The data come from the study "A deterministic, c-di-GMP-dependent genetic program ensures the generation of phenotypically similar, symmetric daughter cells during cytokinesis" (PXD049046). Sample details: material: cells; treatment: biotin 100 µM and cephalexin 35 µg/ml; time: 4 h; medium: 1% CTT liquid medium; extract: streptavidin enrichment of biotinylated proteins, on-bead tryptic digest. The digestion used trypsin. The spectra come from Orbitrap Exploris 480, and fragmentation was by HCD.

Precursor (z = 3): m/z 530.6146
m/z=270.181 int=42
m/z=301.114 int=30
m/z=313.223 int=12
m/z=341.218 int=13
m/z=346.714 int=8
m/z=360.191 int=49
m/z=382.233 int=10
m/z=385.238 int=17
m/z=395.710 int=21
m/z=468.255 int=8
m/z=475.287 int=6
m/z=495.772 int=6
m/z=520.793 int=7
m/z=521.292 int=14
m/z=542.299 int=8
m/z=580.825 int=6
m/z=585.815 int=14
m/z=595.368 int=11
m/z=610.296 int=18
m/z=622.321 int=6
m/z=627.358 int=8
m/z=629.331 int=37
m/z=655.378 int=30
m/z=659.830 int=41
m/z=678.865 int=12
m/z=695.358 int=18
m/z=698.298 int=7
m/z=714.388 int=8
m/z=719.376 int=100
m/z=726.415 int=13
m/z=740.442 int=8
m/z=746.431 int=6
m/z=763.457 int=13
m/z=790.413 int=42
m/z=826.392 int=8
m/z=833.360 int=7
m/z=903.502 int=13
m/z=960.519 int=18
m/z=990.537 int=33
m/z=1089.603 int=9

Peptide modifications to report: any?
No modification to report.

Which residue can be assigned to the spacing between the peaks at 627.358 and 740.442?
The gap is 113.084, which matches leucine or isoleucine (L/I), residue mass 113.084.

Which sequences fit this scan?
TVNDAVSYINTHKK
ID confidence: almost certain

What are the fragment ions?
[(629.331, "y11-H2O 2+"), (990.537, "y8"), (695.358, "y12 2+"), (903.502, "y7"), (1089.603, "y9"), (627.358, "y5"), (740.442, "y6"), (833.360, "b8-NH3"), (495.772, "y8 2+"), (580.825, "y10 2+")]
Probable second peptide in the scan: VGIAPM(ox)GAVTK [z=2] - b3 270.181, b4 341.218, y5 475.287, y6 622.321, y7 719.376, y8 790.413, y10 960.519